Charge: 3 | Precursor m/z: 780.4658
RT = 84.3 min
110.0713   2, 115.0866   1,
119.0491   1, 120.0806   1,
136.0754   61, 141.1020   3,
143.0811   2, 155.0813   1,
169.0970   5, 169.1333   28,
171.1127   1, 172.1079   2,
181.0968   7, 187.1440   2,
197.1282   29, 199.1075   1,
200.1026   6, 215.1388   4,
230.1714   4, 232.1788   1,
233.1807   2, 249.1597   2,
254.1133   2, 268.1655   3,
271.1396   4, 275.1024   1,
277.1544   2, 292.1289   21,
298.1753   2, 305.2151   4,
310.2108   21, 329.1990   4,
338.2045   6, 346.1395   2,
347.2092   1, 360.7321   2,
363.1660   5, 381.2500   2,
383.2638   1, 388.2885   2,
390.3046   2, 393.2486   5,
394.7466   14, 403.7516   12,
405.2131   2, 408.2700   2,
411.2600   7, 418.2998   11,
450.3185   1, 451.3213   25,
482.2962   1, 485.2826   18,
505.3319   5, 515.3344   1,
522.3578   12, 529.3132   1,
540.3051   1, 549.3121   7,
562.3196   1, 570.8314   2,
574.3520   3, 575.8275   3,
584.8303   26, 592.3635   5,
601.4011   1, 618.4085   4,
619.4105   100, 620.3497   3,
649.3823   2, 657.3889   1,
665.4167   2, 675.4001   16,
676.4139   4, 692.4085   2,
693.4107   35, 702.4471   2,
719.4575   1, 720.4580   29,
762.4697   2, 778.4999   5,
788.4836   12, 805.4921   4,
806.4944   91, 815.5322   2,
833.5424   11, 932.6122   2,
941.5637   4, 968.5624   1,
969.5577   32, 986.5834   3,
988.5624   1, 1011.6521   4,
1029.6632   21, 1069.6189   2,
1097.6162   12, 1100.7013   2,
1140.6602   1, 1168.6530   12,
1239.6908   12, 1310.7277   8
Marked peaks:
y1 +K[TMTpro]	451.32
y2 +A	522.36
y3 +P	619.41
y3 2+	310.21
y4 +T	720.46
y4 2+	360.73
y5 +L	833.54
y6 +V	932.61
y7 +P	1029.66
y7 2+	515.33
y8 +A	1100.70
b1 +[TMTpro]-I	418.30
b2 +S	505.33
b3 +S	592.36
b4 +T	693.41
b5 +L	806.49
b6 +Y	969.56
b7 +Q	1097.62
b8 +A	1168.65
b9 +A	1239.69
b10 +A	1310.73
y3-H2O	601.40
y4-H2O	702.45
y5-H2O	815.53
y5-H2O 2+	408.27
y7-H2O	1011.65
b3-H2O	574.35
b4-H2O	675.40
b5-H2O	788.48
a1	390.30
a4	665.42
a5	778.50
a6	941.56
a7	1069.62
a8	1140.66
internal-AA-CO	115.09
internal-AP-CO	141.10
internal-AA	143.08
internal-AP	169.10
internal-PV-CO	169.13
internal-TP-CO	171.11
internal-QA-CO	172.11
internal-TP-H2O	181.10
internal-TL-CO	187.14
internal-PV	197.13
internal-TP	199.11
internal-QA	200.10
internal-TL	215.14
internal-LY-CO	249.16
internal-APV	268.17
internal-QAA	271.14
internal-LY	277.15
internal-YQ	292.13
internal-YQA	363.17
internal-APVL	381.25
internal-LYQ	405.21
internal-PVLT	411.26
imm(Y)	136.08
intact tag	305.22
Top candidate: [TMTpro]-ISSTLYQAAAPVLTPAK[TMTpro] [firm]
Calculated mass: 2338.3757 Da | Explained intensity: 82% | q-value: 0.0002 | Protein match: Dolichyl-diphosphooligosaccharide--protein glycosyltransferase subunit KCP2 (KRTCAP2, Q8N6L1) | Protein's organism: Homo sapiens | Neutral mass: 2338.376 Da | Residues whose order the peaks leave open: none

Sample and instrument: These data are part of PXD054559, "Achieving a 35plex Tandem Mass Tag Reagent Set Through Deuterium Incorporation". The material is from Homo sapiens. Experimental condition: material: cells. Peptides were generated by digestion with trypsin. Note that fragmentation was by HCD.